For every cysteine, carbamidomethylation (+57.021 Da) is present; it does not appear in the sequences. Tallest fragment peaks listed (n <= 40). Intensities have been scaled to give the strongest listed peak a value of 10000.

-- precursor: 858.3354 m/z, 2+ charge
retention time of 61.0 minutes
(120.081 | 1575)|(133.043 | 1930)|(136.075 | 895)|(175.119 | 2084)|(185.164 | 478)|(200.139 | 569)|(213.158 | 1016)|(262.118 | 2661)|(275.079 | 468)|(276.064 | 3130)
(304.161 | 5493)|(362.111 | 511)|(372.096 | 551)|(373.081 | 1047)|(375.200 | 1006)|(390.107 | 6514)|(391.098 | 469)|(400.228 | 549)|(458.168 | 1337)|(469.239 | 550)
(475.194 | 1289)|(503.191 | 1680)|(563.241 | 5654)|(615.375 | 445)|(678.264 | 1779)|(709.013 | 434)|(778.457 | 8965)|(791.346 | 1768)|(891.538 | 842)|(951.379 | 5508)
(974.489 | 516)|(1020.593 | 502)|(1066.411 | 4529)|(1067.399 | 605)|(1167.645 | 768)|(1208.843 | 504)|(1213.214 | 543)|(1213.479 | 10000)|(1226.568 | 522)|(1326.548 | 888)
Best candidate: CDNIFDCLDGSDER
Confidence: 99%
Close rivals: n/a
Modified residues: only the fixed ones
Theoretical neutral mass: 1714.6563 Da
Precursor error: -0.0 ppm
Backbone bonds with an ion: 10 of 13
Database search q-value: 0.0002
Source protein: Basement membrane-specific heparan sulfate proteoglycan core protein isoform X5 (LOC409722, A0A7M7MME5)
Location: 751-764
Observed mass: 1714.656 Da
Stretches of unproven order: C1-D2, G10-D12
Assignments:
m/z 120.08: F immonium
m/z 133.04: a1
m/z 175.12: y1
m/z 276.06: b2
m/z 304.16: y2
m/z 362.11: a3
m/z 372.10: b3-H2O
m/z 373.08: b3-NH3
m/z 375.20: internal-NIF
m/z 390.11: b3
m/z 475.19: a4
m/z 503.19: b4
m/z 563.24: y5
m/z 678.26: y6
m/z 791.35: y7
m/z 951.38: y8
m/z 1066.41: y9
m/z 1213.48: y10
m/z 1326.55: y11

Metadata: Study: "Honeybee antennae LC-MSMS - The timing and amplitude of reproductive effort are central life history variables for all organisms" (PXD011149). Organism(s): Apis mellifera. Nurse bee antennae homogenized in liquid nitrogen, urea/thiourea/CHAPS lysis, trypsin digestion, high pH reversed-phase fractionation into 7 fractions; nano-LC-MS/MS on Q Exactive HF with EASY-nLC 1200; label-free quantification in PEAKS. enzyme=trypsin.